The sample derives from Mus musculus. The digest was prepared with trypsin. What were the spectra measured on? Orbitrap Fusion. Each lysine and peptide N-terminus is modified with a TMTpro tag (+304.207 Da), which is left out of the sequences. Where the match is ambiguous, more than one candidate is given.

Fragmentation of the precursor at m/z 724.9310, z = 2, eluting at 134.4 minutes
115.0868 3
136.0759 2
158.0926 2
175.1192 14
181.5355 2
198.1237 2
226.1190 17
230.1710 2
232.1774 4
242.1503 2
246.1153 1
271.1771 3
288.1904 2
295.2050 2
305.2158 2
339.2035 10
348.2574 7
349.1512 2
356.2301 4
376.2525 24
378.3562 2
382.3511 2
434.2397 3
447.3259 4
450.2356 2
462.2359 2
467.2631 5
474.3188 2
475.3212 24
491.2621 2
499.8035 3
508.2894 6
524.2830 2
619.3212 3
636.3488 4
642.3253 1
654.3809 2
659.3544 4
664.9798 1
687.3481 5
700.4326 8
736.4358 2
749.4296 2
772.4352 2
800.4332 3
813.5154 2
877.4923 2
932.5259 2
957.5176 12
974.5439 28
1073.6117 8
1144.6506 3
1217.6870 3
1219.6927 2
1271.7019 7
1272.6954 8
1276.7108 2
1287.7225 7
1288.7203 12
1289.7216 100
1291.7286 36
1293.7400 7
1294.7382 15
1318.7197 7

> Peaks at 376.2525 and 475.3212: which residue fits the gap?
Taking the difference yields 99.0687, in agreement with valine (V), residue mass 99.0684.

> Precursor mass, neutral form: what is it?
It comes to 1447.847 Da, via (m/z − 1.00728) × 2.

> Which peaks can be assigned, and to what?
974.5439 y8+; 376.2525 b1+; 475.3212 b2+; 175.1192 y1+; 957.5176 y8-NH3+; 339.2035 PQL internal; 700.4326 b4+; 1073.6117 y9+; 348.2574 a1+; 508.2894 y4+; 467.2631 PQLQ internal; 687.3481 PQLQGY internal; 636.3488 y5+; 447.3259 a2+; 271.1771 y2-NH3+; 434.2397 y3-NH3+; 619.3212 y5-NH3+; 136.0759 imm. Y; 158.0926 y1-NH3+; 462.2359 LQGY internal; 749.4296 y6+; 813.5154 b5+; 877.4923 y7+; 524.2830 PQLQG internal; 349.1512 QGY internal; 305.2158 cleaved tag; 491.2621 y4-NH3+

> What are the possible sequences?
AVPQLQGYLR (confidence 99%)

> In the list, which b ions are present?
b1, b2, b4 and b5.

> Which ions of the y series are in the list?
y1, y4, y5, y6, y7, y8 and y9.

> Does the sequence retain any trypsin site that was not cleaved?
Missed cleavages: none.

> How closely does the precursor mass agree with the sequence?
The calculated m/z comes out at 724.9309, for an error of +0.2 ppm.